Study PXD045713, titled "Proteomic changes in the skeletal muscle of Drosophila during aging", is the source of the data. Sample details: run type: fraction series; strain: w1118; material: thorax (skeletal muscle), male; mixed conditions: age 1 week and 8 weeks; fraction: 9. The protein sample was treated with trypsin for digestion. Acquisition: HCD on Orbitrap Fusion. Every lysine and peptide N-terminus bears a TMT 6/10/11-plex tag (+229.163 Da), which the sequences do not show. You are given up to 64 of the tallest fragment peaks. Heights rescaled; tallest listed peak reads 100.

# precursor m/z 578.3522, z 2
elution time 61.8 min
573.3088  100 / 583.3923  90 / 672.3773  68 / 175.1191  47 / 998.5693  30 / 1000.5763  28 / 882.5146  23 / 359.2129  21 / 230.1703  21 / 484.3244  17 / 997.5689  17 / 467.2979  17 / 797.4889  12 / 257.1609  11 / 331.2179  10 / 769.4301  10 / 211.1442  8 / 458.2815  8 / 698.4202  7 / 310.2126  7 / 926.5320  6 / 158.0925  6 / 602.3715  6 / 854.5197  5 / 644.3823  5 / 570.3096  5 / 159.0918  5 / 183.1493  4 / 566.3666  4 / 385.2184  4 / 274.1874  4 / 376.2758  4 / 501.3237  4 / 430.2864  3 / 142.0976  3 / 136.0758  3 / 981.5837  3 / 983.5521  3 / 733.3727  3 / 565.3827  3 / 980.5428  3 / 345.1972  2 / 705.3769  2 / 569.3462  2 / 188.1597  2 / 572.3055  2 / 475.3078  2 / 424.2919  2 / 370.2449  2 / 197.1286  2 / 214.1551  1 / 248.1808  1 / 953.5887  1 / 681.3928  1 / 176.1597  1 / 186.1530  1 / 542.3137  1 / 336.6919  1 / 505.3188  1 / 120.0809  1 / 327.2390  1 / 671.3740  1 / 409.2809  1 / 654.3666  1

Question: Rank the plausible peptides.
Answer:
- EVDVPLVR (99%)

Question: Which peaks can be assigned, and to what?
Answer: b3 (573.31), y5 (583.39), b4 (672.38), y1 (175.12), b6 (882.51), b1 (359.21), cleaved tag (230.17), y4 (484.32), y4-NH3 (467.30), y7 (797.49), y2-NH3 (257.16), a1 (331.22), b5 (769.43), internal PL (211.14), b2 (458.28), y6 (698.42), internal VPL (310.21), y1-NH3 (158.09), a6 (854.52), a4 (644.38), internal PL-CO (183.15), y5-NH3 (566.37), y2 (274.19), a2 (430.29), b7 (981.58), precursor-H2O++ (569.35), y3-NH3 (370.24), internal VP (197.13), a7 (953.59), y6-NH3 (681.39), internal VPLV (409.28), b4-H2O (654.37)

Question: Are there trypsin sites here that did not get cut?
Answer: Missed cleavages: none.

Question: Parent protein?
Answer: V-type proton ATPase subunit E (Vha26, P54611), residues 138 to 145.